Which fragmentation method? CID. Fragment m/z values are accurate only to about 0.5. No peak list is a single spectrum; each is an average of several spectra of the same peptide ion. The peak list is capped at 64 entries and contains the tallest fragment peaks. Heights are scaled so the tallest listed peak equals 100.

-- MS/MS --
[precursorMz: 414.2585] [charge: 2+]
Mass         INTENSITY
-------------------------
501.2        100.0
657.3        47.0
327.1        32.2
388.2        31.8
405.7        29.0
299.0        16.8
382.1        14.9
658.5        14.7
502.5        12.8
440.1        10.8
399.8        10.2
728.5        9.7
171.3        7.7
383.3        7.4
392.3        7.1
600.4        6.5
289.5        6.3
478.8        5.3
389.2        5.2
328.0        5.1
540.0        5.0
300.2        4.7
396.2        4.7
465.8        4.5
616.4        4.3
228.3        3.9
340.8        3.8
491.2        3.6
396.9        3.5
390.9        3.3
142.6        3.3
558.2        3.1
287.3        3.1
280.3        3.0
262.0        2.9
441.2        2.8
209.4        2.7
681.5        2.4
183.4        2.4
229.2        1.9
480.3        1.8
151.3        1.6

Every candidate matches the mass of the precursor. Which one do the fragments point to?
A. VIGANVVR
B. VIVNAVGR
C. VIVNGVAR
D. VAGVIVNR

D
b and y ions matched: 3 for A, 1 for B, 1 for C and 11 for D.

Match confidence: 99%
What each peak is:
| m/z | ion |
|---|---|
| 501.2 | y4 |
| 657.3 | y6 |
| 327.1 | b4 |
| 388.2 | y3 |
| 440.1 | b5 |
| 728.5 | y7 |
| 600.4 | y5 |
| 389.2 | y3 isotope |
| 228.3 | b3 |
| 441.2 | b5 isotope |